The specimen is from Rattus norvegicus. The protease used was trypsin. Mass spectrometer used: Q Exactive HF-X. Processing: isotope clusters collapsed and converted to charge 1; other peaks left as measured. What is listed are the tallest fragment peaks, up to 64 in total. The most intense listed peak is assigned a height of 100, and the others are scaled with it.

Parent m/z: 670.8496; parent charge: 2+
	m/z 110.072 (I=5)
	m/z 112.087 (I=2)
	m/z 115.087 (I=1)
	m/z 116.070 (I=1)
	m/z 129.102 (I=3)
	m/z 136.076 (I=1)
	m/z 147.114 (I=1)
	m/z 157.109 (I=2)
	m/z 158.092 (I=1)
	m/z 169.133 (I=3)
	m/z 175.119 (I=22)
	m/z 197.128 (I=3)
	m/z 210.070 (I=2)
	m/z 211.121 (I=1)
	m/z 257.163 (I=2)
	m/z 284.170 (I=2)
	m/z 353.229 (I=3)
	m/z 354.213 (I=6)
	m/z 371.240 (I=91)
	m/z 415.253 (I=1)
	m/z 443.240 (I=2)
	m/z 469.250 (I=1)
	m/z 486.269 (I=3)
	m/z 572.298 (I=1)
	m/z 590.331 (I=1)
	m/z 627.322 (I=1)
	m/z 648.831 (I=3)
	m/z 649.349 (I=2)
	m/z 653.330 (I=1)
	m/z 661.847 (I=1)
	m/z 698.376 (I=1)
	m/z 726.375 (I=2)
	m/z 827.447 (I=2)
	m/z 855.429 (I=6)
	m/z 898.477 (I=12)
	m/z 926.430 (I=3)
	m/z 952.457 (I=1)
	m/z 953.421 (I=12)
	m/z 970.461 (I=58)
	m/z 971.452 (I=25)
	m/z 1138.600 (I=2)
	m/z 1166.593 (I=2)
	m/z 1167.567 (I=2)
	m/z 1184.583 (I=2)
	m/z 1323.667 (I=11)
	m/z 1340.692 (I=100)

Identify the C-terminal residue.
R, that is, arginine.

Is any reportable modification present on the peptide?
None to report.

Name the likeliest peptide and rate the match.
RANTPSVEDPVR 0.99

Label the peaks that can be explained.
Imm-R-NH3	112.087
y1-H2O	157.109
y1-NH3	158.092
int. PV-CO	169.133
y1	175.119
int. PV	197.128
b2-NH3	211.121
y2-NH3	257.163
y3-H2O	353.229
y3-NH3	354.213
y3	371.240
b4	443.240
y4-NH3	469.250
y4	486.269
b6	627.322
parent-H2O++	661.847
b7	726.375
b8	855.429
y8	898.477
b9-H2O	952.457
b9-NH3	953.421
b9	970.461
b11	1166.593
y11-NH3	1167.567
y11	1184.583
parent	1340.692

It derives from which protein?
Phospholipid phosphatase-related protein type 4 (Plppr4, Q7TMB7), residues 420 to 431.

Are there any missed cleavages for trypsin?
Yes; the enzyme missed 1, after R1.

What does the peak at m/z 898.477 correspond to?
The annotation at m/z 898.477 is y8, which stands for the last 8 residues (PSVEDPVR), charge 1+.

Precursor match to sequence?
m/z (calc) = 670.8495; error = +0.2 ppm.